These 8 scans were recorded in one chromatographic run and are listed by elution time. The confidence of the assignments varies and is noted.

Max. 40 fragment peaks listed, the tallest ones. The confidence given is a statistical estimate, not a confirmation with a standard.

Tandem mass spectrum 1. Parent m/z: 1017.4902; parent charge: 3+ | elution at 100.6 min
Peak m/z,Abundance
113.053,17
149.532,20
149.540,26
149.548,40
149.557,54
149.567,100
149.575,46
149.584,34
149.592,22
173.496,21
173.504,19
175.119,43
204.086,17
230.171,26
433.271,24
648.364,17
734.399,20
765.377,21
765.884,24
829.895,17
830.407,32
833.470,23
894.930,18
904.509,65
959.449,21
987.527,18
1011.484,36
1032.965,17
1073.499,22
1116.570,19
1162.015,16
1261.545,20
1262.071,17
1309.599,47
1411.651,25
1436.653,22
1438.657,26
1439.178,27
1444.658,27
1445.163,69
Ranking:
1) [+304.2071]-QSQQEVEEEEREEEEEAQIIQ[+0.9840]R	60%
2) [+304.2071]-QSQQEVEEEEREEEEEAQ[+0.9840]IIQR	30%
Positional isomers that this scan does not fully resolve.
From protein: Something about silencing protein 10 (Utp3, Q9JI13) | Position in protein: 145-166 | Species: Mus musculus
Fragment ions (first sequence): 175.119 [y1], 433.271 [b1], 648.364 [b3], 765.884 [y12++], 829.895 [b11-H2O++], 830.407 [y13++], 894.930 [y14++], 959.449 [y15++], 987.527 [y8], 1011.484 [parent-H2O+++], 1073.499 [y17++], 1116.570 [y9], 1309.599 [y21++], 1438.657 [b21++]

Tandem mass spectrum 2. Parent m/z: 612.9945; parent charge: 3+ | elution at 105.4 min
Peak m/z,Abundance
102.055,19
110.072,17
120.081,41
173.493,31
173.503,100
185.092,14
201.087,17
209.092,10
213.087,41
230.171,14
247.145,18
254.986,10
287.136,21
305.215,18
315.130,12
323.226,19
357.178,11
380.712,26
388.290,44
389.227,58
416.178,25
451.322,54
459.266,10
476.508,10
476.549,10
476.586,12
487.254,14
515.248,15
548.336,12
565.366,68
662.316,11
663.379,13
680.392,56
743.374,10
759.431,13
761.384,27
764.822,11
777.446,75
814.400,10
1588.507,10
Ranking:
1) TGQEVVFVAEPDNK[+304.2071]	99%
PTMs: a TMTpro tag on K14 | Error: +1.5 ppm | From protein: Dolichyl-diphosphooligosaccharide--protein glycosyltransferase subunit 2 (Rpn2, Q9DBG6) | Position in protein: 443-456 | Species: Mus musculus
Fragment ions: 102.055 [E immonium], 120.081 [F immonium], 185.092 [internal-PD-CO], 201.087 [internal-AE], 213.087 [internal-PD], 247.145 [internal-VF], 287.136 [b3], 305.215 [whole tag], 315.130 [internal-GQE], 357.178 [internal-QEV], 380.712 [y4-NH3++], 389.227 [y4++], 416.178 [b4], 451.322 [y1], 487.254 [a5], 515.248 [b5], 548.336 [y2-NH3], 565.366 [y2], 680.392 [y3], 743.374 [b7-H2O], 759.431 [y4-H2O], 761.384 [b7], 777.446 [y4]

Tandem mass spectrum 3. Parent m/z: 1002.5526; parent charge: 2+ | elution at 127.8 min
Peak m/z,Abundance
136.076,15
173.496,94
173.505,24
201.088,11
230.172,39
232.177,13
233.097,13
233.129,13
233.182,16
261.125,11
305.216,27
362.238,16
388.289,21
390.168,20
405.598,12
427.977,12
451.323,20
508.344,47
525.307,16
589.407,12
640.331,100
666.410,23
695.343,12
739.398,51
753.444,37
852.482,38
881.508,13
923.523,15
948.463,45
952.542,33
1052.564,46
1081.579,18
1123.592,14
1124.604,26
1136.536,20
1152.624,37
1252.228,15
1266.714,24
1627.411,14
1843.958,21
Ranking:
1) [+304.2071]-GYDVIAQ[+0.9840]AQSGTGK[+304.2071]	99%
PTMs: a TMTpro tag on the N-terminus, deamidation on Q7 and a TMTpro tag on K14 | Error: +4.3 ppm
Fragment ions: 136.076 [Y immonium], 201.088 [internal-AQ[+0.9840]], 305.216 [whole tag], 362.238 [b1], 451.323 [y1], 508.344 [y2], 525.307 [b2], 640.331 [b3], 666.410 [y4], 739.398 [b4], 753.444 [y5], 852.482 [b5], 881.508 [y6], 923.523 [b6], 952.542 [y7], 1052.564 [b7], 1081.579 [y8], 1123.592 [b8], 1152.624 [y9]

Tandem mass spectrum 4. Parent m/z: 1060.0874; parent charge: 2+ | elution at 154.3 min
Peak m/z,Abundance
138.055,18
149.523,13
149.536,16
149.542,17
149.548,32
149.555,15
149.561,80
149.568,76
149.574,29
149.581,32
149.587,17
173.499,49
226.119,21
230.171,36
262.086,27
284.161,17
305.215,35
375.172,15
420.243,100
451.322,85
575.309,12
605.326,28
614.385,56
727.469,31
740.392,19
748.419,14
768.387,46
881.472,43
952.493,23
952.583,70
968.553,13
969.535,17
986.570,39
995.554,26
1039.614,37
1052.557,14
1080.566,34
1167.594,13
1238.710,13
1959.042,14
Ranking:
1) [+304.2071]-N[+0.9840]NAYLAQSPQLYK[+304.2071]	98%
PTMs: a TMTpro tag on the N-terminus, deamidation on N1 and a TMTpro tag on K13 | Error: -0.2 ppm | From protein: Aspartate--tRNA ligase, cytoplasmic (Dars1, Q922B2) | Position in protein: 242-254 | Species: Mus musculus
Fragment ions: 226.119 [internal-PQ], 305.215 [whole tag], 420.243 [b1], 451.322 [y1], 605.326 [b3], 614.385 [y2], 727.469 [y3], 740.392 [a4], 768.387 [b4], 881.472 [b5], 952.583 [y5], 1039.614 [y6], 1080.566 [b7], 1167.594 [b8], 1238.710 [y8]

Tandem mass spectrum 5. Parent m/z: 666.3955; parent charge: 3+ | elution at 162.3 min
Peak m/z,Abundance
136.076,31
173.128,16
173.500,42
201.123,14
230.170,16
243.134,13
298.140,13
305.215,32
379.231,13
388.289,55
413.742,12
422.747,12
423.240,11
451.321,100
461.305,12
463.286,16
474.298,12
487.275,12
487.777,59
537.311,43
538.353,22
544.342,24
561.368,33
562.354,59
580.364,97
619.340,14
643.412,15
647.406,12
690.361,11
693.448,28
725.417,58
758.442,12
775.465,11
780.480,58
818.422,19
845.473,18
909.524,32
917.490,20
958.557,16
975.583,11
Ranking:
1) QK[+304.2071]VDSLLESLEK[+304.2071]	99%
PTMs: a TMTpro tag on K2 and a TMTpro tag on K12 | Error: -2.7 ppm | From protein: Heterogeneous nuclear ribonucleoproteins C1/C2 (Hnrnpc, Q9Z204) | Position in protein: 206-217 | Species: Mus musculus
Fragment ions: 173.128 [internal-SL-CO], 201.123 [internal-SL], 243.134 [internal-LE], 305.215 [whole tag], 379.231 [b4-H2O++], 422.747 [b5-H2O++], 423.240 [b5-NH3++], 451.321 [y1], 544.342 [b2-NH3], 561.368 [b2], 562.354 [y2-H2O], 580.364 [y2], 643.412 [b3-NH3], 647.406 [internal-K[+304.2071]VD], 693.448 [y3], 758.442 [b4-NH3], 775.465 [b4], 780.480 [y4], 845.473 [b5-NH3], 909.524 [y5], 958.557 [b6-NH3], 975.583 [b6]

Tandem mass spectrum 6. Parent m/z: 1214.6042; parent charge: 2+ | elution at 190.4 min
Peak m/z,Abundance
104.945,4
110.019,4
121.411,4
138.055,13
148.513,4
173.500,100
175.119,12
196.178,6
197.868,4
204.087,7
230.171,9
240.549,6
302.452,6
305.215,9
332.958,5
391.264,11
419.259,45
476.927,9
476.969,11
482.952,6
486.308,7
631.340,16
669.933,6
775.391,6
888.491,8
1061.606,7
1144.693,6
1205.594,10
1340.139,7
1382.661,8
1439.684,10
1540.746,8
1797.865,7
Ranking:
1) [+304.2071]-NPDGSITGPWC[+57.0215]YTTSPTLR as its M+1 isotope	90%
PTMs: a TMTpro tag on the N-terminus and carbamidomethylation on C11 | From protein: Prothrombin (F2, P00735) | Position in protein: 160-178 | Species: Bos taurus
Fragment ions: 175.119 [y1], 305.215 [whole tag], 391.264 [a1], 419.259 [b1], 486.308 [y4], 631.340 [b3], 775.391 [b5], 888.491 [b6], 1205.594 [parent-NH3++]

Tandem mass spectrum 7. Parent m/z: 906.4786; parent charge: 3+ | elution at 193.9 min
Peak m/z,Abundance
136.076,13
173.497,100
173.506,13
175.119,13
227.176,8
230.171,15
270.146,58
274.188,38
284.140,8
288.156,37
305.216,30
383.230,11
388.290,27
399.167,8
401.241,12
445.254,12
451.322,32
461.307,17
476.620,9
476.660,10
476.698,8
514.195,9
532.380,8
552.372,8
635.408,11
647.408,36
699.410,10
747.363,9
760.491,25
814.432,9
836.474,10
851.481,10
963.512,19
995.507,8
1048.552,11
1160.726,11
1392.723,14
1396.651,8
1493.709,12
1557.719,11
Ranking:
1) SSILLDVK[+304.2071]PWDDETDM[+15.9949]TK[+304.2071]	90%
PTMs: a TMTpro tag on K8, oxidation on M16 and a TMTpro tag on K18 | Error: +0.5 ppm
Fragment ions: 270.146 [b3-H2O], 288.156 [b3], 305.216 [whole tag], 383.230 [b4-H2O], 399.167 [internal-PWD], 401.241 [b4], 451.322 [y1], 514.195 [internal-PWDD], 552.372 [y2], 635.408 [y3-CH4SO], 647.408 [internal-DVK[+304.2071]], 699.410 [y3], 760.491 [internal-LDVK[+304.2071]], 814.432 [y4], 851.481 [y5-CH4SO], 963.512 [y11-CH4SO++], 995.507 [y11++], 1160.726 [b8], 1493.709 [y10-CH4SO], 1557.719 [y10]

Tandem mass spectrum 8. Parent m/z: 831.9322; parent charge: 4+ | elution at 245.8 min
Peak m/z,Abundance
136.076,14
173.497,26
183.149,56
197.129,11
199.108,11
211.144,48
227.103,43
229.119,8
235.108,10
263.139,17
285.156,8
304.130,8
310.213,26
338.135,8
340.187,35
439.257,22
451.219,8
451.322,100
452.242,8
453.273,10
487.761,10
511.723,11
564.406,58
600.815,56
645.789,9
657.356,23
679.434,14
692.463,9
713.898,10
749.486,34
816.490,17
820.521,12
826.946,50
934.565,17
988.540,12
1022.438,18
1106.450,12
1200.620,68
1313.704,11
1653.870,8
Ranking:
1) YASIC[+57.0215]QQNGIVPIVEPEILPDGDHDLK[+304.2071]	90%
PTMs: carbamidomethylation on C5 and a TMTpro tag on K27 | Error: -1.1 ppm
Fragment ions: 136.076 [Y immonium], 183.149 [internal-PI-CO], 197.129 [internal-VP], 199.108 [internal-EP-CO], 211.144 [internal-PI], 227.103 [internal-EP], 229.119 [internal-VE], 235.108 [b2], 285.156 [internal-NGI], 304.130 [b3-H2O], 310.213 [internal-IVP], 340.187 [internal-PEI], 439.257 [internal-PIVE], 451.322 [y1], 453.273 [internal-PEIL], 564.406 [y2], 600.815 [y8++], 657.356 [y9++], 679.434 [y3], 713.898 [y10++], 816.490 [y4], 826.946 [y12++], 988.540 [y6], 1022.438 [b9], 1200.620 [y8], 1313.704 [y9]

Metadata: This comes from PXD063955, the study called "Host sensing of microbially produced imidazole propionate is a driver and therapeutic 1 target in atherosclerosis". organism=Mus musculus. Enzyme: trypsin. For these measurements the instrument was Orbitrap Fusion and fragmentation was done by HCD.